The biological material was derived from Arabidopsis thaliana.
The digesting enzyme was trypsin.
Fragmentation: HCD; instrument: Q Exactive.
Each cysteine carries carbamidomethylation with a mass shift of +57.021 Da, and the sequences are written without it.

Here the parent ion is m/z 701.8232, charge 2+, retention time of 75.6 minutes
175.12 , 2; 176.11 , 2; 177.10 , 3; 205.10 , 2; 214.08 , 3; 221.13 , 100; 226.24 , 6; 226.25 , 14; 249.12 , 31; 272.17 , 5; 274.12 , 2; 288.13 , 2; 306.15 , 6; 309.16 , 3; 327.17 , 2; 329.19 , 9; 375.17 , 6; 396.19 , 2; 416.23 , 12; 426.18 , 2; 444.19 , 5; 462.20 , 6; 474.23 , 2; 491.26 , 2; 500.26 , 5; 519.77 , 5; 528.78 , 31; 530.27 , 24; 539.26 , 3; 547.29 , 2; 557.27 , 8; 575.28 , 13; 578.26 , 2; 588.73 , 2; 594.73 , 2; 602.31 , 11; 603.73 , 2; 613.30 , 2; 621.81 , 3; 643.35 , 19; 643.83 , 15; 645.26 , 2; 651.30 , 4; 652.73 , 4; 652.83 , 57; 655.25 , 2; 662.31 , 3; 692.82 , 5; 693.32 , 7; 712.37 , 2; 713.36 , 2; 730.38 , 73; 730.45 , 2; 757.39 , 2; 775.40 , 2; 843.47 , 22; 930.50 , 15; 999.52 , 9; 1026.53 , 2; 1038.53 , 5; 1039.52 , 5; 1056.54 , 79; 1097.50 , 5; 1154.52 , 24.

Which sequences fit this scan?
TFGS(+79.97)SLSLNSGPR
Chance of being right: 99%

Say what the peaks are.
175.12 → y1
272.17 → y2
329.19 → y3
416.23 → y4
530.27 → y5
643.35 → y6
730.38 → y7
843.47 → y8
930.50 → y9
1097.50 → y10
1154.52 → y11
651.30 → y12^2
249.12 → b2
306.15 → b3
712.37 → y7-H2O
713.36 → y7-NH3
999.52 → y10-H3PO4
500.26 → y10-H3PO4^2
1056.54 → y11-H3PO4
528.78 → y11-H3PO4^2
602.31 → y12-H3PO4^2
288.13 → b3-H2O
375.17 → b4-H3PO4
462.20 → b5-H3PO4
575.28 → b6-H3PO4
655.25 → b6-H2O
662.31 → b7-H3PO4
775.40 → b8-H3PO4
221.13 → a2
652.83 → p-H3PO4^2
692.82 → p-H2O^2
177.10 → internal FG-CO
205.10 → internal FG
693.32 → p-H2O^2 isotope

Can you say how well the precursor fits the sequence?
From the calculated m/z, 701.8218, an error of +2.1 ppm follows.

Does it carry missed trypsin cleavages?
No missed sites.

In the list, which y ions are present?
y1, y2, y3, y4, y5, y6, y7, y8, y9, y10, y11 and y12.

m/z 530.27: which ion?
You are looking at y5 at m/z 530.27, which corresponds to the last 5 residues (NSGPR), charge 1+.